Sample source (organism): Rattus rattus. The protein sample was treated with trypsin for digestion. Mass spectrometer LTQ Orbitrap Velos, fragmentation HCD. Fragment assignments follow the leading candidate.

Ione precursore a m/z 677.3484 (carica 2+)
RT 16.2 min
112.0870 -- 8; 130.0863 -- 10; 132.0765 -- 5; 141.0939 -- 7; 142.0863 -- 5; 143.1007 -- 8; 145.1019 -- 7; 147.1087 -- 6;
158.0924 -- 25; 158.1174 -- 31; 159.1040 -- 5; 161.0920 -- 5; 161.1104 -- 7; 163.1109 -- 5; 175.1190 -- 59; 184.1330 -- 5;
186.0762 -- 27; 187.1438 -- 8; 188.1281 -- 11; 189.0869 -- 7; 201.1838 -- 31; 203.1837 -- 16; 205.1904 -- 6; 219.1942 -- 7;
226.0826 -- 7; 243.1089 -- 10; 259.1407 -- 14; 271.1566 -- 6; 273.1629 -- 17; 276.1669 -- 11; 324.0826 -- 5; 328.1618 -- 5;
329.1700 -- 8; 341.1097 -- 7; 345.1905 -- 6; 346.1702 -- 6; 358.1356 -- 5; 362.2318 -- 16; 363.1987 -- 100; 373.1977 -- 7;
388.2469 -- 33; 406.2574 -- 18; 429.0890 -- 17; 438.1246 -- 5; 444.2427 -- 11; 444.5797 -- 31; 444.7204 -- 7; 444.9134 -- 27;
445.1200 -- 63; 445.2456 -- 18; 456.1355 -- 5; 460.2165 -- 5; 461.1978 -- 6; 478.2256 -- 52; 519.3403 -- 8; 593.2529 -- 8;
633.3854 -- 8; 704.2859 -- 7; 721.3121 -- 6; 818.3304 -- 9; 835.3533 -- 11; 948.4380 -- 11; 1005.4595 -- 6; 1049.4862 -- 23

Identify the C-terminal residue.
That is arginine (R).

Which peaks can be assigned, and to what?
mz,ion
112.0870,Imm-R-NH3
158.0924,y(1)-NH3
175.1190,y(1)
259.1407,y(2)-NH3
276.1669,y(2)
345.1905,y(3)-H2O
346.1702,y(3)-NH3
358.1356,internal NQD
363.1987,y(3)
406.2574,b(1)
460.2165,y(4)-H2O
461.1978,y(4)-NH3
478.2256,y(4)
519.3403,b(2)
593.2529,y(5)
633.3854,b(3)
704.2859,y(6)-NH3
721.3121,y(6)
818.3304,y(7)-NH3
835.3533,y(7)
948.4380,y(8)

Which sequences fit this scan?
[iTRAQ8plex]-TLNQDDSTR
Probability: 99%